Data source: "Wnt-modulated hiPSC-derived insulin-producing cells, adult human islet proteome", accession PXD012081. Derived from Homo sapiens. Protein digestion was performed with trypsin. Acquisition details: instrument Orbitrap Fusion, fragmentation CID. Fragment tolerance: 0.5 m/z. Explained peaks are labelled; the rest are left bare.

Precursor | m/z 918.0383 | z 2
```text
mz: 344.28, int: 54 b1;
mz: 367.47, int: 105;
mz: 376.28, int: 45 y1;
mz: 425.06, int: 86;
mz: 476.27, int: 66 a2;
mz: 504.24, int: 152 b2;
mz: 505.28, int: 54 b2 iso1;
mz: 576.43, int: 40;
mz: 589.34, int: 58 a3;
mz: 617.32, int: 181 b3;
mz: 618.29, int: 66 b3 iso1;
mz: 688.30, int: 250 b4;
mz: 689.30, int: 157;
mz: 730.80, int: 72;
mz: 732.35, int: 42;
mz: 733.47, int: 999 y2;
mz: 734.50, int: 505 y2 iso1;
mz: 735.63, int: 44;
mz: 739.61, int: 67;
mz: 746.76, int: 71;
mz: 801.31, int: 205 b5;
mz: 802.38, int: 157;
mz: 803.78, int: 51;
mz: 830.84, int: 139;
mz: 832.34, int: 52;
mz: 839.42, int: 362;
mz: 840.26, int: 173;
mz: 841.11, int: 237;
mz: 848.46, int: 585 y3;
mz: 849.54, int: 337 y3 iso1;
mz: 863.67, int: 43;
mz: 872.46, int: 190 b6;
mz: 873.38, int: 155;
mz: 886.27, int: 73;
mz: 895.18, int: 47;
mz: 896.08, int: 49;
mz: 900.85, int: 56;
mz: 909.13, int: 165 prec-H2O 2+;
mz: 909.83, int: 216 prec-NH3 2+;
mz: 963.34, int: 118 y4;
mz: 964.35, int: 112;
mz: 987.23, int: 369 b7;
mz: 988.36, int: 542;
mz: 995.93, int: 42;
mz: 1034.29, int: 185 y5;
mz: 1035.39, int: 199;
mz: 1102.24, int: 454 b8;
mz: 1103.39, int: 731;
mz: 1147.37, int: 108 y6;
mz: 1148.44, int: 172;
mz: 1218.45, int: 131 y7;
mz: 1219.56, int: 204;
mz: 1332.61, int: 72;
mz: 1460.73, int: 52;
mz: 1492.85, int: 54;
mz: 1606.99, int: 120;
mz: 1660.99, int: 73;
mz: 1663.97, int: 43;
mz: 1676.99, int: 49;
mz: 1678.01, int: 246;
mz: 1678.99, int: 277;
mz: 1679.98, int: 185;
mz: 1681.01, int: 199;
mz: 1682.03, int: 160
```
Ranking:
- [+229.1629]-NC[+57.0215]LALADDK[+229.1629]K[+229.1629] (confidence 0.99)
Monoisotopic mass: 1834.0591 Da
Precursor mass error: +1.6 ppm
Matched intensity: 49%
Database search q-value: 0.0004
Organism: Homo sapiens
Observed mass: 1834.062 Da
Residues whose order the peaks leave open: none